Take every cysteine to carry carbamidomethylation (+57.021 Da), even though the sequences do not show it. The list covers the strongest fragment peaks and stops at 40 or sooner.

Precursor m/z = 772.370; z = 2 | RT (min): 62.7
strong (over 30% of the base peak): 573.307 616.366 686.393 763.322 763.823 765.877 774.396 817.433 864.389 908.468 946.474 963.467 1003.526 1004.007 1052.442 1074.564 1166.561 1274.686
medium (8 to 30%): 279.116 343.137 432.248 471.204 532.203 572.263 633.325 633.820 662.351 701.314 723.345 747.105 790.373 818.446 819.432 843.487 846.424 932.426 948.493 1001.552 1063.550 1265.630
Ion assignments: 573.307 [y5], 686.393 [y6], 817.433 [y7], 946.474 [y8], 1166.561 [y10], 1265.630 [y11], 279.116 [b2]
Likeliest peptide: FMVGYEMLAQAQR
Reliability: firm, 99%
Molecular formula: C68H106N18O19S2 | Monoisotopic mass: 1542.7323 Da | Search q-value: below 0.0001 | Protein: Galactose-1-phosphate uridylyltransferase (GALT, P07902) | Residues: 335-347 | Protein's organism: Homo sapiens | Observed mass: 1542.725 Da | Order not fixed by the main ion series: F1-M2, G4-Y5, A9-R13

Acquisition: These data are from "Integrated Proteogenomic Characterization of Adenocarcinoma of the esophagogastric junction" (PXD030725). Sample source (organism): Homo sapiens. Conditions of this sample: material: esophagogastric junction tissue. Proteins were cut into peptides with trypsin. The data come from autoflex.